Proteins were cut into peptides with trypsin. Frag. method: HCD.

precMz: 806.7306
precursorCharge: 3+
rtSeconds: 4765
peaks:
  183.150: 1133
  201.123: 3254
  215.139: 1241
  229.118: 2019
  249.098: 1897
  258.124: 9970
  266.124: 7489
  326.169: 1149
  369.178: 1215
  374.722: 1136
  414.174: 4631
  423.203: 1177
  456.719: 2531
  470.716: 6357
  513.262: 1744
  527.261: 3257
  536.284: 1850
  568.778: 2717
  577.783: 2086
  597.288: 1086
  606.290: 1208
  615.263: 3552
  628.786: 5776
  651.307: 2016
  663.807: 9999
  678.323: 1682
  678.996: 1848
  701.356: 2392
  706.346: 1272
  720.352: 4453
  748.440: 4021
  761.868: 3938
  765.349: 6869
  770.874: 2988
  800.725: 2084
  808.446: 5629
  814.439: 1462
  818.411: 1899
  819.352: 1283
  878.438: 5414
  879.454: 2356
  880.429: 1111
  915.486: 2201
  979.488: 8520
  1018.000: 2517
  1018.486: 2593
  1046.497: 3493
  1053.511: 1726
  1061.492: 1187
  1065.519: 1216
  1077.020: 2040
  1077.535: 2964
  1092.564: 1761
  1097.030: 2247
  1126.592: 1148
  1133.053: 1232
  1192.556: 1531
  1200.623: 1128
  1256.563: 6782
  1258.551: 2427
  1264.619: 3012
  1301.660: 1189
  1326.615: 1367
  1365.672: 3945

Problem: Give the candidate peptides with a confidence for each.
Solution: HQPDHPDLLTGDLTLNDIM[Oxidation]TR (firm, 99%)

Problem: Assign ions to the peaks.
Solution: 201.123 -> int DL-28 | 215.139 -> int LT | 229.118 -> int DL | 249.098 -> b2-17 | 266.124 -> b2 | 326.169 -> int PDL | 414.174 -> b7^2 | 423.203 -> y3 | 470.716 -> b8^2 | 527.261 -> b9^2 | 536.284 -> y4 | 568.778 -> b10-18^2 | 577.783 -> b10^2 | 597.288 -> b11-18^2 | 606.290 -> b11^2 | 615.263 -> b5 | 651.307 -> y5 | 663.807 -> b12^2 | 701.356 -> y6-64 | 720.352 -> b13^2 | 761.868 -> b14-18^2 | 765.349 -> y6 | 770.874 -> b14^2 | 800.725 -> precursor-18^3 | 814.439 -> y7-64 | 818.411 -> b15-18^2 | 878.438 -> y7 | 915.486 -> y8-64 | 979.488 -> y8 | 1053.511 -> b9 | 1077.020 -> y19^2 | 1092.564 -> y9 | 1200.623 -> y11-64 | 1264.619 -> y11 | 1301.660 -> y12-64 | 1326.615 -> b12 | 1365.672 -> y12

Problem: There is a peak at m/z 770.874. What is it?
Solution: The peak at m/z 770.874 belongs to b14^2, i.e. the first 14 residues (HQPDHPDLLTGDLT), charge 2+.

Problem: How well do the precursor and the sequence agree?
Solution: Error +2.3 ppm vs. calculated m/z 806.7288.

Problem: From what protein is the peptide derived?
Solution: Nuclear factor related to kappa-B-binding protein (NFRKB, Q6P4R8), residues 270 to 290.